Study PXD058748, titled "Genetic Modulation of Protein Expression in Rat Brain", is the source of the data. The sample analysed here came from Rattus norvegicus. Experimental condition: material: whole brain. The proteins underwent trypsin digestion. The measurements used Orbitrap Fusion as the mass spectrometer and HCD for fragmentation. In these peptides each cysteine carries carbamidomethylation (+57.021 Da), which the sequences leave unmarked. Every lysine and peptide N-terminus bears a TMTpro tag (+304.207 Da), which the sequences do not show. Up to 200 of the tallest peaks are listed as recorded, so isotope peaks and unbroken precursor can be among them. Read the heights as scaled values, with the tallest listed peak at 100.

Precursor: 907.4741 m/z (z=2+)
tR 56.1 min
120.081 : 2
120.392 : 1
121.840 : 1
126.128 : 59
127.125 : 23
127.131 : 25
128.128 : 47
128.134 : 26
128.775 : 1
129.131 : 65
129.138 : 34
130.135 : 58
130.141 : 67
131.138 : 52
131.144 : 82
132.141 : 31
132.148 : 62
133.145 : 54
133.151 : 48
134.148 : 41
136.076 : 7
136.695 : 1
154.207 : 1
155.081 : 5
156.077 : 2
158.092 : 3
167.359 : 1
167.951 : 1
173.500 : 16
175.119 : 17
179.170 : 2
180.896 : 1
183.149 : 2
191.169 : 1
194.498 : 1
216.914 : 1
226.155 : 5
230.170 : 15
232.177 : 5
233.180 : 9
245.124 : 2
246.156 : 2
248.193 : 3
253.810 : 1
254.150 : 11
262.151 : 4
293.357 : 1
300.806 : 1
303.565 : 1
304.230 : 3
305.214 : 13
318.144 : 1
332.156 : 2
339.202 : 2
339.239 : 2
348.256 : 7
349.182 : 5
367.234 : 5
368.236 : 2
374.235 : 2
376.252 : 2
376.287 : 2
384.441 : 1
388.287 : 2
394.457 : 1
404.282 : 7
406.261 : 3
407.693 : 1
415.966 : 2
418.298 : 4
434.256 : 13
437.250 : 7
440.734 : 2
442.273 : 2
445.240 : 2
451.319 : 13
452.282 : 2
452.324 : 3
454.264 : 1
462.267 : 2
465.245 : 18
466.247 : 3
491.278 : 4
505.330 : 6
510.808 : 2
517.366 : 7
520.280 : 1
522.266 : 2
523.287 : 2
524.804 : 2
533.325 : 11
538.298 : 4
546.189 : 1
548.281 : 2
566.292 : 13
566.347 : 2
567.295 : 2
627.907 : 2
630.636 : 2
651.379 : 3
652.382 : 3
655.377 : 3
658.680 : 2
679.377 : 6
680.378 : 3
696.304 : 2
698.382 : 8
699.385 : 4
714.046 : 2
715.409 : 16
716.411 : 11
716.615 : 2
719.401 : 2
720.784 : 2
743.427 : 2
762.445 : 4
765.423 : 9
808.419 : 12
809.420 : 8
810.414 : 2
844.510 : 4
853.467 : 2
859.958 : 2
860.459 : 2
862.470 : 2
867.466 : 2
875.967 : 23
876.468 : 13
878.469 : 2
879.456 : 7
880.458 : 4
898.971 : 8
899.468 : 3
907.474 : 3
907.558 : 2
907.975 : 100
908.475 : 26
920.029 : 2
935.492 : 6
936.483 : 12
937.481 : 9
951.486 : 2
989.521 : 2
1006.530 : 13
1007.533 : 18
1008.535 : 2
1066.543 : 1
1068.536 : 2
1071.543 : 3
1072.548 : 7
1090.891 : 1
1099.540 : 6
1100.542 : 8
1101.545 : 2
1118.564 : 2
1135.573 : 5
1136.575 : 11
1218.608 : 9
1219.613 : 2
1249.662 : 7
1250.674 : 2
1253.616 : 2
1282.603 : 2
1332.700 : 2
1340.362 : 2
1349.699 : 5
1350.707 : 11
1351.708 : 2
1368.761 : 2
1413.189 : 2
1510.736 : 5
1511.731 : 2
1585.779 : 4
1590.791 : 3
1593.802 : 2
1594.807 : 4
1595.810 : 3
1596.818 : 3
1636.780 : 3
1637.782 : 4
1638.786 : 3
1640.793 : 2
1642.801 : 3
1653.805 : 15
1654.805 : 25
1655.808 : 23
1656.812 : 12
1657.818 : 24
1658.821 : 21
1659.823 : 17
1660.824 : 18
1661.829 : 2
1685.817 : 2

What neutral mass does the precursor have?
Applying (m/z − 1.00728) × 2 yields 1812.934 Da.

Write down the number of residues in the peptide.
14 residues in total.

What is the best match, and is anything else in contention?
CTIEAGYPGVLSSR
Match probability: 99%

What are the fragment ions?
126.128 reporter, 127.125 reporter, 127.131 reporter, 128.128 reporter, 128.134 reporter, 129.131 reporter, 129.138 reporter, 130.135 reporter, 130.141 reporter, 131.138 reporter, 131.144 reporter, 132.141 reporter, 132.148 reporter, 133.145 reporter, 133.151 reporter, 134.148 reporter, 136.076 imm(Y), 158.092 y1-NH3+, 175.119 y1+, 245.124 y2-NH3+, 254.150 internal PGV, 262.151 y2+, 305.214 cleaved tag, 318.144 internal GYP, 332.156 y3-NH3+, 349.182 y3+, 367.234 internal PGVL, 368.236 internal PGVL iso1, 437.250 a1+, 445.240 y4-NH3+, 454.264 internal PGVLS, 462.267 y4+, 465.245 b1+, 466.247 b1+ iso1, 538.298 a2+, 548.281 b2-H2O+, 566.292 b2+, 567.295 b2+ iso1, 651.379 a3+, 652.382 a3+ iso1, 679.377 b3+, 680.378 b3+ iso1, 698.382 y7-NH3+, 699.385 y7-NH3+ iso1, 715.409 y7+, 716.411 y7+ iso1, 808.419 b4+, 809.420 b4+ iso1, 878.469 y8+, 879.456 b5+, 880.458 b5+ iso1, 907.474 precursor++, 935.492 y9+, 936.483 b6+, 937.481 b6+ iso1, 1006.530 y10+, 1071.543 a7+, 1099.540 b7+, 1100.542 b7+ iso1, 1101.545 b7+ iso2, 1135.573 y11+, 1253.616 b9+, 1349.699 y13+